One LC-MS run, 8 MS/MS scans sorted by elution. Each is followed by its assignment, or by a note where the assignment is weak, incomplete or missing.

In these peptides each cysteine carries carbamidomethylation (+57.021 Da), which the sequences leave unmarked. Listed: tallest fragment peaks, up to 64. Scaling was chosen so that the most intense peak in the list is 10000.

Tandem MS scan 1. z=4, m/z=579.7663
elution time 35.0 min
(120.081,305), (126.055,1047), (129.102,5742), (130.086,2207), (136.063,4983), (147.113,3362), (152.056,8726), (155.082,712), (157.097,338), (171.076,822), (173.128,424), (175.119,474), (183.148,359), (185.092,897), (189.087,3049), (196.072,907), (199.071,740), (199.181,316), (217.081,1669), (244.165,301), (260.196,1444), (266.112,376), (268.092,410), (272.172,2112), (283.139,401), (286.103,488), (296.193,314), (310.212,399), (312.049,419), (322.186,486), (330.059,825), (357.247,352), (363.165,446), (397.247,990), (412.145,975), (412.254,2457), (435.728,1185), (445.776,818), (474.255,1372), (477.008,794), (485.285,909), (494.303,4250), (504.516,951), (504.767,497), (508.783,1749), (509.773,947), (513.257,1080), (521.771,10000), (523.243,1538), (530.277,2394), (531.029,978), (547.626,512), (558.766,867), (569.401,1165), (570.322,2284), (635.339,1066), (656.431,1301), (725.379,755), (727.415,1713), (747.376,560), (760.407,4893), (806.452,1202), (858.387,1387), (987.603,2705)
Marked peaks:
y1 +K	147.11
y2 +L	260.20
y5 +PLV	569.40
y6 +S	656.43
y7(2+) +H	397.25
y8(2+) +P	445.78
y9 +P	987.60
y9(2+)	494.30
y14(2+)	727.42
y14(3+)	485.29
y16(2+) +SA	806.45
y17(3+) +P	570.32
b2 +SE	217.08
y1-18	129.10
y1-17	130.09
b2-18	199.07
b3-98	286.10
a2	189.09
int PLV	310.21
Top candidate: SES[+79.9663]GS[+79.9663]PSAGGHSKPPHSPLVLK (75%); or S[+79.9663]ESGS[+79.9663]PSAGGHSKPPHSPLVLK (15%); or SESGS[+79.9663]PS[+79.9663]AGGHSKPPHSPLVLK (5%)
Localization is not certain.
Neutral mass: 2315.036 Da

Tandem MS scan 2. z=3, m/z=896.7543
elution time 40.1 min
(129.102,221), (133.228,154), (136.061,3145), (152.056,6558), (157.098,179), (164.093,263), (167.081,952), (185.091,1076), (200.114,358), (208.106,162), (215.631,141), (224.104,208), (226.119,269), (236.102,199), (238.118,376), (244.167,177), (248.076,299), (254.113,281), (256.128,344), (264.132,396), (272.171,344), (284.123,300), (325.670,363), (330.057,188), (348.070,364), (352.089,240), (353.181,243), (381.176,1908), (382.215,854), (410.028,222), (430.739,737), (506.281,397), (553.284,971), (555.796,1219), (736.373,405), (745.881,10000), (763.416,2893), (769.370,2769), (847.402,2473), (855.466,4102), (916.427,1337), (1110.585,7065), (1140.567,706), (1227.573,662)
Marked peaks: none
Top candidate: unassigned
Neutral mass: 2687.241 Da

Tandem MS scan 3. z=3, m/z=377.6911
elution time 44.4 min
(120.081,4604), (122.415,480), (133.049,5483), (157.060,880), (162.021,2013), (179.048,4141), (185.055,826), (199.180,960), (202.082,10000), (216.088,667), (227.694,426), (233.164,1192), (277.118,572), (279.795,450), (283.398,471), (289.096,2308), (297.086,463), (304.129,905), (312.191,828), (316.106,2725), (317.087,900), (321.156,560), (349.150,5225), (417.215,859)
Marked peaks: none
Top candidate: no peptide assigned
Neutral mass: 1130.051 Da

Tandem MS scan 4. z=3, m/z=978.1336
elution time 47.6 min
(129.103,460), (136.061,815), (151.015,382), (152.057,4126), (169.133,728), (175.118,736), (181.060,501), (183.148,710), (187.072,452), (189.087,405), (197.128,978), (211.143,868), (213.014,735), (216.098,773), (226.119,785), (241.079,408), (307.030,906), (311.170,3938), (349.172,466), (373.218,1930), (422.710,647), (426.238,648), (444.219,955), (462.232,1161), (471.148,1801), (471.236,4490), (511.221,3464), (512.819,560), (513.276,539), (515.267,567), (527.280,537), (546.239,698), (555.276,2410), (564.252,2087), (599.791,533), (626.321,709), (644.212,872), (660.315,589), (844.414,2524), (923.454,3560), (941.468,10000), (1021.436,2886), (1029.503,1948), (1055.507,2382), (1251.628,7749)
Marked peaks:
y1 +R	175.12
y3 +PT	373.22
y8	844.41
y8(2+)	422.71
y9 +P	941.47
y9(2+)	471.24
y10 +N	1055.51
y12 +PV	1251.63
y12(2+)	626.32
b6	644.21
b11(2+)	564.25
y5-18	513.28
y9-18	923.45
y9-18(2+)	462.23
b6-98	546.24
b11-98	1029.50
b13-18(2+)	660.32
int PV-28	169.13
int PL-28	183.15
int PV	197.13
int PL	211.14
int SQ	216.10
int PQ	226.12
int PVN	311.17
int PLSQE	555.28
Top candidate: HGGS[+79.9663]PQPLATTPLSQEPVNPPSEASPTR (55%); or HGGSPQPLATT[+79.9663]PLSQEPVNPPSEASPTR (20%); or HGGSPQPLAT[+79.9663]TPLSQEPVNPPSEASPTR (10%)
Localization is not certain.
Neutral mass: 2931.379 Da

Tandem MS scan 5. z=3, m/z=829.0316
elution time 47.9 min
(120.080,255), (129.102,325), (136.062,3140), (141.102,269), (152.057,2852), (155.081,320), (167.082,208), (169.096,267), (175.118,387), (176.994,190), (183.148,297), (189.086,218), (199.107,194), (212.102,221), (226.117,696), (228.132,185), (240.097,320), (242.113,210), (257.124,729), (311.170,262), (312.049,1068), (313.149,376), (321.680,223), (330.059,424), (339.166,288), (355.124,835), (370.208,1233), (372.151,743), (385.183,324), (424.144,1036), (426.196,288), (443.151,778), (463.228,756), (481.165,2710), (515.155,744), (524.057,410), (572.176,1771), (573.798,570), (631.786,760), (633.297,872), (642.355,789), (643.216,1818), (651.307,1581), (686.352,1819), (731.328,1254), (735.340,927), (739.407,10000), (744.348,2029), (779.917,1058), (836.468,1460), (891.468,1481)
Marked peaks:
y1 +R	175.12
y6	642.36
y6(2+)	321.68
y7 +P	739.41
y7(2+)	370.21
y12(2+)	631.79
y15(2+) +PAG	744.35
b3 +[-17.0265]-QEN	355.12
b4 +C	515.16
b5 +G	572.18
b6 +A	643.22
y15-18(2+)	735.34
int PA-28	141.10
int GP	155.08
int PA	169.10
int TS	189.09
int GPG	212.10
int PAG	226.12
int QV	228.13
int QQ	257.12
int GPGT	313.15
int GAQQ	385.18
Top candidate: [-17.0265]-QENCGAQQVPAGPGTST[+79.9663]PPSSPVR (30%); or [-17.0265]-QENCGAQQVPAGPGTS[+79.9663]TPPSSPVR (30%); or [-17.0265]-QENCGAQQVPAGPGT[+79.9663]STPPSSPVR (30%)
Localization is not certain.
Neutral mass: 2484.073 Da

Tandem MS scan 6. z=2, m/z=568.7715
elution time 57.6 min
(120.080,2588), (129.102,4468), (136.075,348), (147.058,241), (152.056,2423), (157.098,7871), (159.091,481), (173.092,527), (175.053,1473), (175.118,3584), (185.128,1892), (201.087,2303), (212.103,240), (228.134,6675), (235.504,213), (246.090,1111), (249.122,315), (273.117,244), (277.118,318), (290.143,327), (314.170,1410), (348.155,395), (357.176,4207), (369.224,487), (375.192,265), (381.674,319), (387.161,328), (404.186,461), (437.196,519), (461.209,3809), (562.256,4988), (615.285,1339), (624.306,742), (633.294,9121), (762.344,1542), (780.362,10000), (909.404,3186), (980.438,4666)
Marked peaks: none
Top candidate: none found
Neutral mass: 1135.528 Da

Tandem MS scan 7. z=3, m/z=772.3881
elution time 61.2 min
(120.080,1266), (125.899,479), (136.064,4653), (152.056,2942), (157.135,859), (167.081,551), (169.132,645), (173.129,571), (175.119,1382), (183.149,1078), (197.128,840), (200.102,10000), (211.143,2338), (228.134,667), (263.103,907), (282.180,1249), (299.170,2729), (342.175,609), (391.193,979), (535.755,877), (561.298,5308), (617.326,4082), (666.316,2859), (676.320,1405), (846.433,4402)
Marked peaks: none
Top candidate: unknown
Neutral mass: 2314.142 Da

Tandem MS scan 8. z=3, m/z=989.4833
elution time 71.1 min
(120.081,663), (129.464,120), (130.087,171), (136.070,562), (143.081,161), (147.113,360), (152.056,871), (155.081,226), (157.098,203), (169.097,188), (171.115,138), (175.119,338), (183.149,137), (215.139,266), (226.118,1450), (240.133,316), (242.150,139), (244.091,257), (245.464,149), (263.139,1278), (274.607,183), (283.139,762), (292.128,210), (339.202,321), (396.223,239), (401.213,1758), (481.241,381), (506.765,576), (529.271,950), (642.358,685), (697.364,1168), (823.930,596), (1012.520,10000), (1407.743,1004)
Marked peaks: none
Top candidate: unassigned
Neutral mass: 2965.428 Da

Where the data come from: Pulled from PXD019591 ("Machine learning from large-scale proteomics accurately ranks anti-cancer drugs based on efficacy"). Sample source (organism): Homo sapiens. The sample: material: cancer cell line. The enzyme used for digestion was trypsin. What were the spectra measured on? Q Exactive Plus.